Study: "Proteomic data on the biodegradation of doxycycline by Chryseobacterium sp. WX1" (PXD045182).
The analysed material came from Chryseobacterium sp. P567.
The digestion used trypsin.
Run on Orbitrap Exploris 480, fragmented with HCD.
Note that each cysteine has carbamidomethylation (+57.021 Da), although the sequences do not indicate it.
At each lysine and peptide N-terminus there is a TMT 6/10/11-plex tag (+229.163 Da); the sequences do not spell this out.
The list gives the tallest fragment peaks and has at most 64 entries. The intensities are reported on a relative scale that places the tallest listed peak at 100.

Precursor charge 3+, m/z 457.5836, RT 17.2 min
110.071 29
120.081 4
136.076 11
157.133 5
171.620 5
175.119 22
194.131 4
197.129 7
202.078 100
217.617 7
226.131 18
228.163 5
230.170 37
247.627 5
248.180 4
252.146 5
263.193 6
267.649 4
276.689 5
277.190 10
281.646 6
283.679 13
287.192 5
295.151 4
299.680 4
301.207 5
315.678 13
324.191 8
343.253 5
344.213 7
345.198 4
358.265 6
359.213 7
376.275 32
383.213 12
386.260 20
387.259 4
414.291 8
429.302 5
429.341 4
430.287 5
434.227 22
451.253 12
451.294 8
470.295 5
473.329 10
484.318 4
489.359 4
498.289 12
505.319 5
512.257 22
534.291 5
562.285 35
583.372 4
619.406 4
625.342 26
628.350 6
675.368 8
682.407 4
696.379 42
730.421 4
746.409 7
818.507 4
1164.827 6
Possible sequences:
1) GM(+15.99)QIAIEAHR (0.99)
Mods: oxidation on M2
Chemical formula: C55[13C]4H100N17[15N]O17S
Calculated mass: 1369.7339 Da
Intensity explained: 41%
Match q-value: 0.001
Observed mass: 1369.729 Da
Matched peaks:
110.071 imm. H
175.119 y1
230.170 cleaved tag
247.627 y4-H2O^2
287.192 b1
295.151 y2-NH3
383.213 y3
434.227 b2
498.289 b3-CH4SO
512.257 y4
534.291 a3
562.285 b3
625.342 y5
675.368 b4
682.407 b5-CH4SO
696.379 y6
746.409 b5